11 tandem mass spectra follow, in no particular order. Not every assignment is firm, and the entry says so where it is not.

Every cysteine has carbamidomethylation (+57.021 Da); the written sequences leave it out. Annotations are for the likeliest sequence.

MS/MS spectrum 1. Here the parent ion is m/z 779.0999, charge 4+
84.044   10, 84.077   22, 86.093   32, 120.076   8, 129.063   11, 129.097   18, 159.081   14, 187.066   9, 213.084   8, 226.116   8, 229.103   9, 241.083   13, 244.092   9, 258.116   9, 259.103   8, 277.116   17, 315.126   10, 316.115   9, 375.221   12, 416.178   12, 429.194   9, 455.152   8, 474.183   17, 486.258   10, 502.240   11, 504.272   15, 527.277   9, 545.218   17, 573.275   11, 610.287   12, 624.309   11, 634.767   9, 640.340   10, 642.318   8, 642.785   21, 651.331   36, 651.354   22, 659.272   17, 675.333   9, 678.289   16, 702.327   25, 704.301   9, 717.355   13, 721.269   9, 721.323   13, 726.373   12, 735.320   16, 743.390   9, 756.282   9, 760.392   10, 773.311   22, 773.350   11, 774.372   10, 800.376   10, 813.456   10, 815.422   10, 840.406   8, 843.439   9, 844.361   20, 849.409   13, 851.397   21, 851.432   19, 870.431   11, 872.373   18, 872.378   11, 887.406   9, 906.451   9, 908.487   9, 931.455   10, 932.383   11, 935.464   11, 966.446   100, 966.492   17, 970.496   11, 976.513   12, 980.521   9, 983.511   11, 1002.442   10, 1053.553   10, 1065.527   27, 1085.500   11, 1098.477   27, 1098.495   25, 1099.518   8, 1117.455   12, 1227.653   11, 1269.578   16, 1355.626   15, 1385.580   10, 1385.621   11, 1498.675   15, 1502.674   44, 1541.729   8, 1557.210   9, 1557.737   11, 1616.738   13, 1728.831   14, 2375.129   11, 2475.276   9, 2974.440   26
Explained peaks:
678.289 → y6+
735.320 → y7+ +G
872.378 → y8+ +H
1098.477 → y10+ +PE
642.785 → y11++ +W
1502.674 → y13+ +FA
1728.831 → y15+ +LI
527.277 → b6+
1385.580 → b13+
1498.675 → b14+ +L
2375.129 → y21-H3PO4+
624.309 → b7-NH3+
84.044 → imm. E-H2O
Rank 1: LGGGELNFS[+79.9663]SDIDLIFAWPEHGCTQGGR
Conf.: weak, 45%
Could also be: LGGGELNFSS[+79.9663]DIDLIFAWPEHGCTQGGR (weak, 45%)

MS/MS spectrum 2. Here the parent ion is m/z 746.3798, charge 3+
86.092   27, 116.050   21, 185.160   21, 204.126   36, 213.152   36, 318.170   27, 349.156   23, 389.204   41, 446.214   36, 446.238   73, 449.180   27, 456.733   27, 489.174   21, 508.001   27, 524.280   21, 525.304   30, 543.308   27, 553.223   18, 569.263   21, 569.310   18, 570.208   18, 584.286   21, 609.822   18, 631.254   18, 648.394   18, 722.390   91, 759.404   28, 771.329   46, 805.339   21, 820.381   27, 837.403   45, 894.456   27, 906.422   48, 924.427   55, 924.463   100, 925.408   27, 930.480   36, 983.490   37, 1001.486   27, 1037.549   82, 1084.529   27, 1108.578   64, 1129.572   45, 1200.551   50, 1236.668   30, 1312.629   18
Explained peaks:
446.238 → y5+
722.390 → y7+ +YL
837.403 → y8+ +D
924.427 → y9+ +S
1108.578 → y11+ +AI
543.308 → b6+
1001.486 → b11+
820.381 → y8-NH3+
906.422 → y9-H2O+
525.304 → b6-H2O+
983.490 → b11-H2O+
Rank 1: VIGTATSENGAQAISDYLGANGK
Conf.: strong, 90%
Mods: none

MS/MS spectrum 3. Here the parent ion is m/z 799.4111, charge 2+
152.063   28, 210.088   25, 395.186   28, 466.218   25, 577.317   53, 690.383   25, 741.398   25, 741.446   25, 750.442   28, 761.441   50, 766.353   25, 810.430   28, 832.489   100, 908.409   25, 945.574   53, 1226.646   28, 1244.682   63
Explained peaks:
577.317 → y5+
761.441 → y7+ +AI
832.489 → y8+ +A
945.574 → y9+ +L
766.353 → b7+
908.409 → b9+ +AA
1244.682 → y12-H3PO4+
810.430 → b9-H3PO4+
Rank 1: AALES[+79.9663]TLAAITESLK
Conf.: strong, 85%
Mods: phosphorylation on S5

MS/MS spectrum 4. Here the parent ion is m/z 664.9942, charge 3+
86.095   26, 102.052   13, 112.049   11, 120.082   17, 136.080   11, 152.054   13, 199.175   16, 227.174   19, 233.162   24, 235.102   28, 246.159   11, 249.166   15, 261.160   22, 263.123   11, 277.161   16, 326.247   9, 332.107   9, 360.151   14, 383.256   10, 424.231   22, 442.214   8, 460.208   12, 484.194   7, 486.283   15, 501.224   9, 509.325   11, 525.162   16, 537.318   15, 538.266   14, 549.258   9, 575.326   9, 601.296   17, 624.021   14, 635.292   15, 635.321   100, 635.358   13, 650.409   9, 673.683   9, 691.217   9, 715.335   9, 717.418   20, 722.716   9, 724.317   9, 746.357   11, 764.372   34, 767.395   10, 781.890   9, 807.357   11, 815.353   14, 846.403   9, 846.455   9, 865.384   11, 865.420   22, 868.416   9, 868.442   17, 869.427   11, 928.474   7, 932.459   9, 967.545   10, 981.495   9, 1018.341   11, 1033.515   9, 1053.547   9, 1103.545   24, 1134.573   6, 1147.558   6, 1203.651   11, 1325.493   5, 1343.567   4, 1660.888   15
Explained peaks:
246.159 → y2+ +AR
538.266 → y4+ +YE
635.321 → y5+ +P
764.372 → y6+ +E
865.420 → y7+ +T
1343.567 → y11+
261.160 → b2+ +LF
424.231 → b3+ +Y
537.318 → b4+ +L
650.409 → b5+ +I
981.495 → b8+ +SED
746.357 → y6-H2O+
233.162 → a2+
86.095 → imm. L/I
120.082 → imm. F
136.080 → imm. Y
Rank 1: LFYLISEDM[+15.9949]TEPYEAR
Conf.: strong, 90%
Mods: oxidation on M9

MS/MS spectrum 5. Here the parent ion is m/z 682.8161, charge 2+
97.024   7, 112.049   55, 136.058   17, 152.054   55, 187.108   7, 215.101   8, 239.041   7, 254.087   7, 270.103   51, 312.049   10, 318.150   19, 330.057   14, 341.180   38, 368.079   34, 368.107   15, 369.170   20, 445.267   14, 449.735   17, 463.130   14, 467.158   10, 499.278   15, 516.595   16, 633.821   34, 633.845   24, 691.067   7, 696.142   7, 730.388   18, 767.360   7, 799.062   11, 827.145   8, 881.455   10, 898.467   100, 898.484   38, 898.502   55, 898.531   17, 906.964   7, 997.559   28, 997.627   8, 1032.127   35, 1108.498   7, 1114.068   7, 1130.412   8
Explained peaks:
730.388 → y7+
898.467 → y9+ +PA
449.735 → y9++
997.559 → y10+ +V
499.278 → y10++
239.041 → b2+ +T[+79.9663]G
368.079 → b3+ +E
467.158 → b4+ +V
881.455 → y9-NH3+
270.103 → b3-H3PO4+
369.170 → b4-H3PO4+
633.821 → parent-H3PO4++
Rank 1: T[+79.9663]GEVPADVAAQAR
Conf.: strong, 90%
Mods: phosphorylation on T1

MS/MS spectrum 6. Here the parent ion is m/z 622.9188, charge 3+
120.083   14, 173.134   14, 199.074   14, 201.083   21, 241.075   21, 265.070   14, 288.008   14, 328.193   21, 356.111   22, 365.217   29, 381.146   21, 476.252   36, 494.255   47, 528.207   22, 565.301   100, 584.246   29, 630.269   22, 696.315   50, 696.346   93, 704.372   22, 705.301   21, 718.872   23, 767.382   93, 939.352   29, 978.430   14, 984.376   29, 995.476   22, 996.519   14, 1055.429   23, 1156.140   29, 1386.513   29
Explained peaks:
365.217 → y3+ +AFK
494.255 → y4+ +E
565.301 → y5+ +A
696.346 → y6+ +M
767.382 → y7+ +A
995.476 → y9+ +NN
705.301 → b6+
476.252 → y4-H2O+
978.430 → y9-NH3+
356.111 → b3-NH3+
120.083 → imm. F
Rank 1: QEDANFS[+79.9663]NNAMAEAFK
Conf.: strong, 90%
Mods: phosphorylation on S7

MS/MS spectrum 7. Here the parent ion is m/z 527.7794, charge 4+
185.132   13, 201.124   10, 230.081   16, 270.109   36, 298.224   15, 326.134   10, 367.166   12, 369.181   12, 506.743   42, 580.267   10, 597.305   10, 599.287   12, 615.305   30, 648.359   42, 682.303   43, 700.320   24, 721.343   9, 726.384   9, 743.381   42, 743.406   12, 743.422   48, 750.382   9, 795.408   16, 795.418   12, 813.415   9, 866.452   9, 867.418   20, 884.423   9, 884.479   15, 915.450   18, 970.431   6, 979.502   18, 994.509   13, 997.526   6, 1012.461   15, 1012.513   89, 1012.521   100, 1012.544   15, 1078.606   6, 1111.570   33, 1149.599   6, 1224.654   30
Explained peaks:
743.406 → y6+
915.450 → y8+ +GD
1012.513 → y9+ +P
1111.570 → y10+ +V
1224.654 → y11+ +I
648.359 → y12++ +A
230.081 → b2+ +ND
599.287 → b6+
700.320 → b7+ +T
813.415 → b8+ +L
997.526 → b10+ +AI
726.384 → y6-NH3+
994.509 → y9-H2O+
326.134 → b3-NH3+
682.303 → b7-H2O+
795.408 → b8-H2O+
866.452 → b9-H2O+
867.418 → b9-NH3+
979.502 → b10-H2O+
1078.606 → b11-H2O+
270.109 → int(PGD)
597.305 → int(PDRVE)
Rank 1: NDLQGATLAIVPGDPDRVEK
Conf.: strong, 90%
Mods: none

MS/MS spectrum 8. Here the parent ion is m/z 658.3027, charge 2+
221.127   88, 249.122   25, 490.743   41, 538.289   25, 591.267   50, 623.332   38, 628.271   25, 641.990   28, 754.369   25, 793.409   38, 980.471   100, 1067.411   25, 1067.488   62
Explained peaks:
538.289 → y4+
754.369 → y6+ +SE
980.471 → y8+ +PE
1067.488 → y9+ +S
249.122 → b2+ +TF
221.127 → a2+
Rank 1: TFSPESEDYLK
Conf.: strong, 90%
Mods: none

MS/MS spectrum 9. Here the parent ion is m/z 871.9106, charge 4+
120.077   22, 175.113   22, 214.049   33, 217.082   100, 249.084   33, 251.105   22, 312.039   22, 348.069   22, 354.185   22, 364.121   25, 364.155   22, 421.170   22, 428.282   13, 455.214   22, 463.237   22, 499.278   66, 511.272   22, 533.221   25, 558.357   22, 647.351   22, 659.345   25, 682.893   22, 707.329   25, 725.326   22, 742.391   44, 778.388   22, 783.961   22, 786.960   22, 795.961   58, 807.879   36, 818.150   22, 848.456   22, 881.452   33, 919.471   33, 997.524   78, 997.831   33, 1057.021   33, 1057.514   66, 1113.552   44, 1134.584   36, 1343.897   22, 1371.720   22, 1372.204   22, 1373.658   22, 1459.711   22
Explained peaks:
742.391 → y7+
499.278 → y9++ +VR
807.879 → y14++
1113.552 → y19++
217.082 → b2+ +SE
364.155 → b3+ +F
881.452 → y8-NH3+
1373.658 → y12-NH3+
Rank 1: SEFMTM[+15.9949]TSGTGLLYSTFSHYDDVRPGEVGQR
Conf.: weak, 40%
Could also be: SEFM[+15.9949]TMTSGTGLLYSTFSHYDDVRPGEVGQR (very weak, 20%)

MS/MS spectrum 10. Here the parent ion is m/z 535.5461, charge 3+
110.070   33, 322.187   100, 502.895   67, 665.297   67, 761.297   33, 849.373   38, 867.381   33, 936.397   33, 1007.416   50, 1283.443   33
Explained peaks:
322.187 → y2+ +FR
665.297 → y5+ +NND
1283.443 → b11+
936.397 → y8-H3PO4+
1007.416 → y9-H3PO4+
761.297 → b7-CH4SO+
110.070 → imm. H
Rank 1: HSM[+15.9949]KAS[+79.9663]SDNNDFR
Conf.: weak, 55%
Could also be: HSM[+15.9949]KASS[+79.9663]DNNDFR (very weak, 25%); HS[+79.9663]M[+15.9949]KASSDNNDFR (very weak, 10%)

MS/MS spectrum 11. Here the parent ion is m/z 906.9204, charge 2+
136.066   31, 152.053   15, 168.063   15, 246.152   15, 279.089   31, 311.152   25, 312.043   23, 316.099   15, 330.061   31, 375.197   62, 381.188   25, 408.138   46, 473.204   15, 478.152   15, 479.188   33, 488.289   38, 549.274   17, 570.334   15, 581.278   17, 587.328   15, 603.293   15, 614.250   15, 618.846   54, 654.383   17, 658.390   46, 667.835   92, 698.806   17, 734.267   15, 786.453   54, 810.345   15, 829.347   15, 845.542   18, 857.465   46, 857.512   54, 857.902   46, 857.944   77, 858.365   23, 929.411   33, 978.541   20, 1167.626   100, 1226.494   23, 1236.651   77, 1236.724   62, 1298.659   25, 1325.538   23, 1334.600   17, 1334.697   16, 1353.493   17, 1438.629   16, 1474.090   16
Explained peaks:
246.152 → y2+ +AR
375.197 → y3+ +E
488.289 → y4+ +I
658.390 → y6+ +AV
786.453 → y7+ +Q
667.835 → y12++
408.138 → b3+ +YDE
1226.494 → b11+
1325.538 → b12+ +V
1438.629 → b13+ +I
570.334 → y5-NH3+
1236.651 → y12-H3PO4+
618.846 → y12-H3PO4++
858.365 → b8-H3PO4+
929.411 → b9-H3PO4+
Rank 1: YDEAPS[+79.9663]NVAQAVIEAR
Conf.: very strong, 99%
Mods: phosphorylation on S6

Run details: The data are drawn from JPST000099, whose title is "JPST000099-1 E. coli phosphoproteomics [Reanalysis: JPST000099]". The sample originates from Escherichia coli. Enzyme used for proteolysis: trypsin. Data were collected on TripleTOF 5600.